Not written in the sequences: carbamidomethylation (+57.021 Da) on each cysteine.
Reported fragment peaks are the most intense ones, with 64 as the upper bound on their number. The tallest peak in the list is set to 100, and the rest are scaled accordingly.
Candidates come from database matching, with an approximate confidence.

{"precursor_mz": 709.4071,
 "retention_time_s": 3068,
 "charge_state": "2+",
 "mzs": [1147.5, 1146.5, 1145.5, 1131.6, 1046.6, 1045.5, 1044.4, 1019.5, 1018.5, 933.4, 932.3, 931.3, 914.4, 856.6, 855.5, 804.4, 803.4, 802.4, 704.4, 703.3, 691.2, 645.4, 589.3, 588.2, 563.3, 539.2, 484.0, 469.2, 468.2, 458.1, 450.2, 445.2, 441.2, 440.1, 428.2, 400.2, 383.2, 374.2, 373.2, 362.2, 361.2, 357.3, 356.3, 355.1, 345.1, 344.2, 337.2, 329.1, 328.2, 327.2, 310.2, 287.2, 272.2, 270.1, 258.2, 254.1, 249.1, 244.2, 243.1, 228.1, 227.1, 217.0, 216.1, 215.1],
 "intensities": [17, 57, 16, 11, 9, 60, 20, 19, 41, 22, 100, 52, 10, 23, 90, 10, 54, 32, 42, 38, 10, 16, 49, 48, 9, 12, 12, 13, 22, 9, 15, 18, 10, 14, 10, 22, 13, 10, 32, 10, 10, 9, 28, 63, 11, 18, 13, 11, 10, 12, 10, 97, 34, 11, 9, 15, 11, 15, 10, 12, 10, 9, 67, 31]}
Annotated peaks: 216.1 (b2); 270.1 (b3-NH3); 287.2 (b3); 383.2 (b4-NH3); 400.2 (b4); 428.2 (y5-NH3 or y9 2+); 445.2 (y5); 563.3 (b5); 645.4 (y7); 855.5 (y9); 856.6 (y9 isotope); 1018.5 (y10); 1019.5 (y10 isotope); 1131.6 (y11)
Likeliest peptide: SQALYPLSLGALGK [0.90]
Modified residues: none | Molecular formula: C65H108N16O19 | Calculated mass: 1416.7977 Da | Error: +1.4 ppm | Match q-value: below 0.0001 | Source protein: Cytochrome P450 (cypA, O08469) | Species: Bacillus subtilis | Neutral mass: 1416.800 Da

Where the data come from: The sample was obtained from Bacillus subtilis subsp. subtilis NCIB 3610 = ATCC 6051 = DSM 10. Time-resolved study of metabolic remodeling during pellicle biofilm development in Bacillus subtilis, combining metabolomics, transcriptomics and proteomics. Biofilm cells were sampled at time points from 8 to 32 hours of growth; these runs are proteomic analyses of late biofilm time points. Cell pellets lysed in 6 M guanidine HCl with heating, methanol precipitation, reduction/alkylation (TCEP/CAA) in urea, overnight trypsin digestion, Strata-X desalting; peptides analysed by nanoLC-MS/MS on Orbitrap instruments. Conditions of this sample: strain: NCIB 3610; material: pellicle biofilm cells; time: 32 h. Cleaved with trypsin. The technique used to fragment the peptides was HCD. Fragments were measured at unit resolution, so match them within 0.5 m/z.